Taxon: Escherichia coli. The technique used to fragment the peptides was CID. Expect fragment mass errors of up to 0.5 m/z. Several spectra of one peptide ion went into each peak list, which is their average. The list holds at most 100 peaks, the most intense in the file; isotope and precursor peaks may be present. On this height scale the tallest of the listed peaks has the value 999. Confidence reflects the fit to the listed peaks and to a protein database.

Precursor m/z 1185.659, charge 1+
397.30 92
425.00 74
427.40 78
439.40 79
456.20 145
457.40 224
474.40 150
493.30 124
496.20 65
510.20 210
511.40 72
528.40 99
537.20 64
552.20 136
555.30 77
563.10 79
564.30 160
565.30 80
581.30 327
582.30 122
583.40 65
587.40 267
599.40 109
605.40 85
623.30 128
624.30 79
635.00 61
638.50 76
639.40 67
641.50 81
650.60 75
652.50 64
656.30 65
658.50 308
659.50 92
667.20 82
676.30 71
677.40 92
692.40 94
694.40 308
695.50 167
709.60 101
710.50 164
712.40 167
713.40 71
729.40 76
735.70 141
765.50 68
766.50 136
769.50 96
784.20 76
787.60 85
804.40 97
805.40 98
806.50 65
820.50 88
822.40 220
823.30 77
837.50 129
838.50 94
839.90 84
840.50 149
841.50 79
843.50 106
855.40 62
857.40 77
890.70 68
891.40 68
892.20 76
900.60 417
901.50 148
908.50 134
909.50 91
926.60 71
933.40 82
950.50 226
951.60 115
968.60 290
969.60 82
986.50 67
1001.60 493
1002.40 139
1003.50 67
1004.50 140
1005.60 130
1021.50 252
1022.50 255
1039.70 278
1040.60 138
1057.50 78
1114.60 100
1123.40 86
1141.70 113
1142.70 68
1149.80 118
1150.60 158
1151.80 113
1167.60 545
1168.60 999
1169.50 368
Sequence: ALTGGQALQQAK
Assignment confidence: 99%
Next best: none
PTMs: none
Calculated mass: 1184.6513 Da
Matched intensity: 39%
Source protein: Isocitrate lyase (aceA, P0A9G6)
Protein positions: 71-82
Taxon: Escherichia coli
Residues the ladder does not order: G5-Q6
Ion assignments: {"474.40": "y4", "528.40": "b6", "581.30": "b7-H2O", "582.30": "b7-H2O isotope", "587.40": "y5", "599.40": "b7", "658.50": "y6", "659.50": "y6 isotope", "694.40": "b8-H2O", "695.50": "b8-H2O isotope", "712.40": "b8", "713.40": "b8 isotope", "840.50": "b9", "841.50": "b9 isotope", "843.50": "y8", "900.60": "y9", "901.50": "y9 isotope", "950.50": "b10-H2O", "951.60": "b10-H2O isotope", "968.60": "b10", "969.60": "b10 isotope", "1001.60": "y10", "1002.40": "y10 isotope", "1039.70": "b11", "1040.60": "b11 isotope", "1114.60": "y11", "1167.60": "precursor-H2O"}